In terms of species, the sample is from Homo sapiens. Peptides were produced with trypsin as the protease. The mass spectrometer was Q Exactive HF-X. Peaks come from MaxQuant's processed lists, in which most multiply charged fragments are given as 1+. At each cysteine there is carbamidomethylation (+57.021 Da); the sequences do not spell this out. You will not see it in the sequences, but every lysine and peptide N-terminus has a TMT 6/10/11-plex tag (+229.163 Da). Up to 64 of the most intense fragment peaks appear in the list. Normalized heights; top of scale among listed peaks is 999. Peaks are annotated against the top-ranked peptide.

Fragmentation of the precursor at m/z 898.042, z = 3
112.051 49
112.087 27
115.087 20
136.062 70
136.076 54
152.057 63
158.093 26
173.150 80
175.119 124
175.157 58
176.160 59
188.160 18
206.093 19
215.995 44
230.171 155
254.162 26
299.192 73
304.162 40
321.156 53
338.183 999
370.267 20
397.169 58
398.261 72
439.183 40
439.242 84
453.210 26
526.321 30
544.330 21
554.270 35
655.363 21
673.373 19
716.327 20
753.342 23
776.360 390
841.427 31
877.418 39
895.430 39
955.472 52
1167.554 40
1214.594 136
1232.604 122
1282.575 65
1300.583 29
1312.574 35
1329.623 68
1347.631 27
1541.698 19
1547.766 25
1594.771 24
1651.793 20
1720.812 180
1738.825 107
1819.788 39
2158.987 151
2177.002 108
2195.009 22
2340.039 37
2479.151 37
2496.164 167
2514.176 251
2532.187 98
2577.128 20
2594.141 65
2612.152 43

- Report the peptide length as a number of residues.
  The peptide is 21 residues long.

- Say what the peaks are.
  175.119 y1 +R | 338.183 y2 +Y | 453.210 y3 +D | 776.360 y6 +PPE | 1312.574 y11 | 397.169 b1 +S(+79.97) | 753.342 b4 +VQE | 158.093 y1-NH3 | 321.156 y2-NH3 | 1214.594 y11-H3PO4 | 1329.623 y12-H3PO4 | 1541.698 y14-H3PO4 | 398.261 b2-H3PO4 | 526.321 b3-H3PO4 | 655.363 b4-H3PO4 | 841.427 b6-H3PO4 | 955.472 b7-H3PO4 | 1167.554 b9-H3PO4 | 1282.575 b10-H3PO4 | 1594.771 b13-H3PO4 | 1651.793 b14-H3PO4 | 439.183 int PPED | 112.087 imm R-NH3 | 136.076 imm Y | 230.171 whole tag

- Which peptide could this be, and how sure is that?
  #1 S(+79.97)VQEGENPDDGVRGS(+79.97)PPEDYR, confident

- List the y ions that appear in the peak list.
  y1, y2, y3, y6 and y11.

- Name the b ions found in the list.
  b1 and b4.

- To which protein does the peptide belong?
  RNA-binding protein 34 (RBM34, P42696), residues 14 to 34.

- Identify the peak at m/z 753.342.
  m/z 753.342 = b4; the first 4 residues (SVQE), charge 1+.